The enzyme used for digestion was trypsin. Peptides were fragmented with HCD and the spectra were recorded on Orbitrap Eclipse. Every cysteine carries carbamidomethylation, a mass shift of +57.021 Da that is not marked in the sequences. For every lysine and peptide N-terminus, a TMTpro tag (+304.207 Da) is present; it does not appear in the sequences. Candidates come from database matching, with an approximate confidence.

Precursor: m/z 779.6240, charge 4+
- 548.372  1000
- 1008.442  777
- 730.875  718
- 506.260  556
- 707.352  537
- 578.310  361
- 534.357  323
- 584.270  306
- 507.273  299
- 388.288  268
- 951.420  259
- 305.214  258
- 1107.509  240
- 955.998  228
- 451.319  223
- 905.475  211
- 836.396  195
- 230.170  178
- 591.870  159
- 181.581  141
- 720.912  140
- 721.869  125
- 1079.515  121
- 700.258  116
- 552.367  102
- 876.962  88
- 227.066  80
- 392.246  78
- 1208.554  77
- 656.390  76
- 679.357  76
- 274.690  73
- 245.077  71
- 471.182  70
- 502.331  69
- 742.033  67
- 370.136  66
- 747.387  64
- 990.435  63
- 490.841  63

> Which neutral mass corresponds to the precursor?
Using (m/z − 1.00728) × 4, the mass is 3114.467 Da.

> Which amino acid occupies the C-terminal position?
K = lysine.

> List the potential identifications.
1. SDAEEDGVTGS[Phospho]QDEEDSKPK (almost certain)

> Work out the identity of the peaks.
451.32 -> y1 | 548.37 -> y2 | 274.69 -> y2++ | 490.84 -> y3++ | 534.36 -> y4++ | 591.87 -> y5++ | 656.39 -> y6++ | 720.91 -> y7++ | 392.25 -> b1 | 507.27 -> b2 | 578.31 -> b3 | 707.35 -> b4 | 836.40 -> b5 | 951.42 -> b6 | 1008.44 -> b7 | 1107.51 -> b8 | 1208.55 -> b9 | 876.96 -> y10-H3PO4++ | 905.48 -> y11-H3PO4++ | 956.00 -> y12-H3PO4++ | 990.44 -> b7-H2O | 679.36 -> a4 | 1079.52 -> a8 | 227.07 -> internal ED-H2O | 245.08 -> internal ED | 305.21 -> tag ion

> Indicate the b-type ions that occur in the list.
b1, b2, b3, b4, b5, b6, b7, b8 and b9.